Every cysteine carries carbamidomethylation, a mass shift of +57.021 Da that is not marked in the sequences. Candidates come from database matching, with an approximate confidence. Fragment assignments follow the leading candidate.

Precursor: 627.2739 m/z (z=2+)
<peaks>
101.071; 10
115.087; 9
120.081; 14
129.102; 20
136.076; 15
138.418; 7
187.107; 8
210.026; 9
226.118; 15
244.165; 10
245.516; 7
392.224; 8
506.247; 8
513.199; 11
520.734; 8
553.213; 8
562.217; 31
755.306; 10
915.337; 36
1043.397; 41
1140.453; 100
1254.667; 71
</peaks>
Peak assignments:
- y5+, 755.306
- y6+ +C, 915.337
- y7+ +Q, 1043.397
- y8+ +P, 1140.453
- y7-H2O++, 513.199
- y8-NH3++, 562.217
- PQ internal, 226.118
- Imm-Q, 101.071
- Imm-Y, 136.076
Candidate sequences:
  LPQCCQYER [99%]
Elemental formula: C51H80N16O17S2 | Explained intensity: 59% | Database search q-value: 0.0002 | Organism: Flavobacterium johnsoniae | Precursor neutral mass: 1252.533 Da

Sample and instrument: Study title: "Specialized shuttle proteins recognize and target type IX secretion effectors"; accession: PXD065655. The sample was prepared from Flavobacterium johnsoniae. Conditions of this sample: strain: CJ1827 (streptomycin-resistant derivative of ATCC 17061); material: cell lysate; medium: Casitone Yeast Extract (CYE); extract: anti-GFP co-immunoprecipitation after DSSO cross-linking. Peptides were generated by digestion with trypsin. Instrument used: Q Exactive Plus. Fragments with a clear isotope pattern were recalculated as singly charged ions.